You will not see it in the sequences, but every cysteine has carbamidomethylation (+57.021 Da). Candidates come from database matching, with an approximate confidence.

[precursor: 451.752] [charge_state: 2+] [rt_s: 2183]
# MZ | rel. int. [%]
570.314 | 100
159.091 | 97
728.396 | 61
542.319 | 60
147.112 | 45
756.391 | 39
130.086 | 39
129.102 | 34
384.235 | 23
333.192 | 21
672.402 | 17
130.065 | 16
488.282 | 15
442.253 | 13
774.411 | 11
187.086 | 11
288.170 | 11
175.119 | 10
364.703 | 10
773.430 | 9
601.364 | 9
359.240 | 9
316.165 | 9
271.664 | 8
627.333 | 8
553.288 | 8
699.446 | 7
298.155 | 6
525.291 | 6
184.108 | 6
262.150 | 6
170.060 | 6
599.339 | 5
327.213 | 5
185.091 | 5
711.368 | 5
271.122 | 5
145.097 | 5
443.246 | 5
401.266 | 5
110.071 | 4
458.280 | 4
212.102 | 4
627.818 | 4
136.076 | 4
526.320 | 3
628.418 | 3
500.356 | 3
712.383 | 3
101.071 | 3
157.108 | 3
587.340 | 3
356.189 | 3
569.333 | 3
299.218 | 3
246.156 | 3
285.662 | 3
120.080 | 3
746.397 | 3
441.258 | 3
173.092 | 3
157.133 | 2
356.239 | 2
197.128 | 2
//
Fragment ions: 129.102 (y(1)-H2O) | 130.086 (y(1)-NH3) | 147.112 (y(1)) | 159.091 (imm(W)) | 184.108 (b(4)-NH3++) | 285.662 (b(5)++) | 299.218 (a(3)) | 316.165 (y(2)-NH3) | 327.213 (b(3)) | 333.192 (y(2)) | 356.239 (a(4)) | 384.235 (b(4)) | 542.319 (a(5)) | 553.288 (b(5)-NH3) | 570.314 (b(5)) | 728.396 (a(6)) | 746.397 (y(6)) | 756.391 (b(6))
Peptide candidates:
1. RAVGWWK	99%
Formula: C44H63N13O8
Theoretical neutral mass: 901.4923 Da
Share of listed intensity explained: 66%
Protein: ADP-ribosylation factor-like protein 6-interacting protein 1 (ARL6IP1, Q15041)
Protein positions: 118-124
Taxon: Homo sapiens
Precursor neutral mass: 901.489 Da
Order taken from the database: A2-V3

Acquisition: Organism(s): Homo sapiens. The sample: material: retinal pigment epithelium, organelle-enriched fraction; clinical group: early AMD (Minnesota Grading System stage 2). Protease for the digest: trypsin. These spectra were measured on Orbitrap Fusion Lumos.